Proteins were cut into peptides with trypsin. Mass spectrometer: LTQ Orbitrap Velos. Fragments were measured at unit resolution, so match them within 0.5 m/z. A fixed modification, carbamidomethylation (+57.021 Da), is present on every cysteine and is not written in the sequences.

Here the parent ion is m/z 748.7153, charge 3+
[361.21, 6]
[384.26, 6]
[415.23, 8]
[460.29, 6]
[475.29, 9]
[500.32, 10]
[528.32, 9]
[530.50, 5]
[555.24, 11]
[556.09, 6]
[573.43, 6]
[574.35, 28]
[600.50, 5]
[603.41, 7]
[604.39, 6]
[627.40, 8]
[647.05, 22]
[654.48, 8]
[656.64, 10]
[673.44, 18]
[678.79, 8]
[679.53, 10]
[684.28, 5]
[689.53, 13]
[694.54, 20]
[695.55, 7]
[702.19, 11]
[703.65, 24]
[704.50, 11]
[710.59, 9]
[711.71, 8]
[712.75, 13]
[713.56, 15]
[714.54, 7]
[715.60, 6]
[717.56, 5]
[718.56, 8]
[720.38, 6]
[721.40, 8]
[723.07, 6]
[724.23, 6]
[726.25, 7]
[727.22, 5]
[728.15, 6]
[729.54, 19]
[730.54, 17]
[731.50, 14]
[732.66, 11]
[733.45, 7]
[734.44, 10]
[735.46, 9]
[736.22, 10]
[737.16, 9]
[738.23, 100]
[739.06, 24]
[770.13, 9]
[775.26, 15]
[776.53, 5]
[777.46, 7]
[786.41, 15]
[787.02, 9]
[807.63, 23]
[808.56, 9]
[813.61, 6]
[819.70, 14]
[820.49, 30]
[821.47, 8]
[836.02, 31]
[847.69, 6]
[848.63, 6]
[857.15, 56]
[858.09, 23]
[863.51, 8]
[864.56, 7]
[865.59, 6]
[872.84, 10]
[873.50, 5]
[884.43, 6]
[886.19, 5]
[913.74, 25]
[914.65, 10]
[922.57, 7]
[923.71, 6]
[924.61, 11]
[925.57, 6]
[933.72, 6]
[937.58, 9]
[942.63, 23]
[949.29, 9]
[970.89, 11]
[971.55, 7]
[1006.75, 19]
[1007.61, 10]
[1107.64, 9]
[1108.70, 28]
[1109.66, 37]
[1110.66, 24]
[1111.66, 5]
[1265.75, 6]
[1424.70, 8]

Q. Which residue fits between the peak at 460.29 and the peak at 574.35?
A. The observed gap, 114.06, agrees with the residue mass of asparagine (N), 114.04.

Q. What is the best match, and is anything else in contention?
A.
1) LSGLEPLNIGDDSLFVNVGER - 99%

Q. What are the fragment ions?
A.
b11 1109.66
b16^2 836.02
y7 820.49
y5 574.35
b11 13C 1110.66
b18^2 942.63
y6 673.44
b15^2 786.41
b11^2 555.24
b5 500.32
b13^2 656.64
b9 or y17^2 937.58
b7 710.59
y12^2 654.48
b14 1424.70
y7 13C 821.47
y3 361.21
y4 460.29

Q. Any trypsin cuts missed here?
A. No site was missed.

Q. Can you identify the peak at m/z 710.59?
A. Ion b7 is the peak at m/z 710.59: the first 7 residues (LSGLEPL), charge 1+.

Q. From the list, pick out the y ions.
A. y3, y4, y5, y6, y7 and y12.

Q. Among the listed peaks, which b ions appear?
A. b5, b7, b11, b13, b14, b15, b16 and b18.